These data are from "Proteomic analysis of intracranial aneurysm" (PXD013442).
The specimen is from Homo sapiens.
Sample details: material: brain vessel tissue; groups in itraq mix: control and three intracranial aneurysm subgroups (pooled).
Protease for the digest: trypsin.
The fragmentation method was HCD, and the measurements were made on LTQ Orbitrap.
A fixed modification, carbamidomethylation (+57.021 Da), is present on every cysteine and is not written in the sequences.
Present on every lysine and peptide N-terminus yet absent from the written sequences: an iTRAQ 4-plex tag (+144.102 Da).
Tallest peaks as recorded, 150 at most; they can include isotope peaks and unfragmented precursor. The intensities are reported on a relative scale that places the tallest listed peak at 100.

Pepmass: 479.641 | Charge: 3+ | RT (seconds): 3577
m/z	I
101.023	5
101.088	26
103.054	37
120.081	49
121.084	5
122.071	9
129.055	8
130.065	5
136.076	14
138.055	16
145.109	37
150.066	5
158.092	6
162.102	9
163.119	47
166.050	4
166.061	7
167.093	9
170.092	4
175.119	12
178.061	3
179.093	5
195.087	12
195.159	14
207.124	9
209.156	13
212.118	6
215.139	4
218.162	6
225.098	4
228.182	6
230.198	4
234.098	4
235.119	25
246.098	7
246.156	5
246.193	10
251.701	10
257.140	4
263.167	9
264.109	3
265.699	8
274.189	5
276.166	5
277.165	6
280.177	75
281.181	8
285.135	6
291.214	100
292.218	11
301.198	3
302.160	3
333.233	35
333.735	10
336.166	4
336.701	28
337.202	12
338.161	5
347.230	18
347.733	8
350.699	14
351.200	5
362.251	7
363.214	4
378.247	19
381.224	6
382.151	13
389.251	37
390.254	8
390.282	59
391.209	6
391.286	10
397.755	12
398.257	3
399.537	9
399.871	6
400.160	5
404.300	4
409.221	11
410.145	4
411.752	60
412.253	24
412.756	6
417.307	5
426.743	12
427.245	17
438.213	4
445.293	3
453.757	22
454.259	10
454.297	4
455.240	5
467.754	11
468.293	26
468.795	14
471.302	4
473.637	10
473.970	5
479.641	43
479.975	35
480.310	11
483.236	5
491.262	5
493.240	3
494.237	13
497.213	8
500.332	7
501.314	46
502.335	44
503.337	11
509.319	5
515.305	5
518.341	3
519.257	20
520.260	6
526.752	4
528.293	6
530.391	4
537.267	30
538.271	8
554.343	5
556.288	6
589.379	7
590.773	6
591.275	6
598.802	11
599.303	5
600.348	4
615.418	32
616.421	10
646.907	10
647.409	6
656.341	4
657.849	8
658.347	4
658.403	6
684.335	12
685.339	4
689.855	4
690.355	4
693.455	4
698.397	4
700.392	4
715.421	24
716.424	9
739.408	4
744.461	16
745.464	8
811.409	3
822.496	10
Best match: KLYELIITR
Reliability: high
Other contenders: none
Elemental formula: C62[13C]6H117N15[15N]2O16 | Monoisotopic mass: 1435.9006 Da | Share of listed intensity explained: 29% | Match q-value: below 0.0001 | Protein match: Calpain-1 catalytic subunit (CAPN1, P07384) | Measured neutral mass: 1435.901 Da
Ions assigned: 175.119 (y1), 276.166 (y2), 389.251 (y3), 502.335 (y4), 615.418 (y5), 744.461 (y6), 417.307 (b1), 209.156 (b1++), 530.391 (b2), 265.699 (b2++), 693.455 (b3), 347.230 (b3++), 822.496 (b4), 411.752 (b4++), 468.293 (b5++), 158.092 (y1-NH3), 473.637 (precursor-H2O+++), 479.641 (precursor+++), 136.076 (Imm-Y), 145.109 (tag ion), 347.733 (b3++ 13C), 390.254 (y3 13C), 412.253 (b4++ 13C), 412.756 (b4++ 13C2), 468.795 (b5++ 13C), 473.970 (precursor-H2O+++ 13C), 479.975 (precursor+++ 13C), 480.310 (precursor+++ 13C2), 503.337 (y4 13C), 616.421 (y5 13C), 745.464 (y6 13C)